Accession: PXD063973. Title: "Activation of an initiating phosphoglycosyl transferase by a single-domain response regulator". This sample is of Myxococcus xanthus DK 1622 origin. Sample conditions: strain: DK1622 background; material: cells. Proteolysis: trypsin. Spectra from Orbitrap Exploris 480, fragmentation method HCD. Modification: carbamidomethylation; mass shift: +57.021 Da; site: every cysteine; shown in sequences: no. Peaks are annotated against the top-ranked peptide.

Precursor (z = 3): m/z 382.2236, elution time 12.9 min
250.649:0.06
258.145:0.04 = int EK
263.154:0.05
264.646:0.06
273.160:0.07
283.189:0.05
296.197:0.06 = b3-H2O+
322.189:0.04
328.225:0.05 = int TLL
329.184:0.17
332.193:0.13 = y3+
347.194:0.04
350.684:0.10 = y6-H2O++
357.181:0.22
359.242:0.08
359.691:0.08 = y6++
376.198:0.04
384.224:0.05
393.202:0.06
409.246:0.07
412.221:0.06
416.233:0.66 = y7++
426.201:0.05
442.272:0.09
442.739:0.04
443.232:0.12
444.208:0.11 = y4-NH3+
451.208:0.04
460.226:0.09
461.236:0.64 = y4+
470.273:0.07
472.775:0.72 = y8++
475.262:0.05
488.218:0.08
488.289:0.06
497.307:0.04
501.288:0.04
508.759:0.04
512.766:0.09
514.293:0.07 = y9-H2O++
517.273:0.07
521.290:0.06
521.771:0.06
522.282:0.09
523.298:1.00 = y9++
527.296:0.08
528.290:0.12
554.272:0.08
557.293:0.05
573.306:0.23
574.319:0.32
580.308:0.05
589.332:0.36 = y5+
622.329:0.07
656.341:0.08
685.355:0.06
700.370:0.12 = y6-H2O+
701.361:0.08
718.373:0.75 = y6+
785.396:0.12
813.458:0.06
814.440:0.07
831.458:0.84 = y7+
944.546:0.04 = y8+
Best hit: VTLLEKENAK
Estimated confidence: firm
Elemental formula: C50H89N13O17 | Calculated monoisotopic mass: 1143.6499 Da | Mass error: -0.8 ppm | Explained intensity: 61% | Cleavages seen: 7 of 9 | Protein: PspA/IM30 family protein (MXAN_5703, Q1D0I2) | Position in protein: 52-61 | Residues whose order the peaks leave open: N8-K10